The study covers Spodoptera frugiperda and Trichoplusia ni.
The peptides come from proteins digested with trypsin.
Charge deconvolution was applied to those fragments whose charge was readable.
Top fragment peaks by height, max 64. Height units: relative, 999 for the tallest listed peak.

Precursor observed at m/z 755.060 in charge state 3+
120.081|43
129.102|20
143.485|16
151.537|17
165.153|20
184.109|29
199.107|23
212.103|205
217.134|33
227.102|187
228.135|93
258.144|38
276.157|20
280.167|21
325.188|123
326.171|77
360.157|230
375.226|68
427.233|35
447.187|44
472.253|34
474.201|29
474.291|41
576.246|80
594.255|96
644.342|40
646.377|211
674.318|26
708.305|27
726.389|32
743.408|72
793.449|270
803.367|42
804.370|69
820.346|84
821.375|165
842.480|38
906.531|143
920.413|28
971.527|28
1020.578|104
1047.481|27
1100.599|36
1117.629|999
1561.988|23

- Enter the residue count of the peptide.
  It contains 20 residues.

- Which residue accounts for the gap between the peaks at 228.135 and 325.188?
  Gap 97.053: proline (P), residue mass 97.053.

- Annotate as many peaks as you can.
    276.157 y2
  375.226 y3
  474.291 y4
  646.377 y6
  793.449 y7
  906.531 y8
  1020.578 y9
  1117.629 y10
  228.135 b2
  325.188 b3
  472.253 b4
  674.318 b6
  1047.481 b9
  129.102 y1-H2O
  258.144 y2-H2O
  1100.599 y10-NH3
  803.367 b7-H2O
  184.109 internal-NP-CO
  199.107 internal-PE-CO
  212.103 internal-NP
  227.102 internal-PE
  326.171 internal-PEV
  360.157 internal-PFD
  447.187 internal-PFDS
  474.201 internal-NPFD
  594.255 internal-PFDSF
  644.342 internal-PNLFTA
  120.081 Imm-F

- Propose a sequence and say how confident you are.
  INPFDSFPEVPNLFTAVVEK (0.99)

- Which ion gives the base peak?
  The annotation at m/z 1117.629 is y10, which stands for the last 10 residues (PNLFTAVVEK), charge 1+.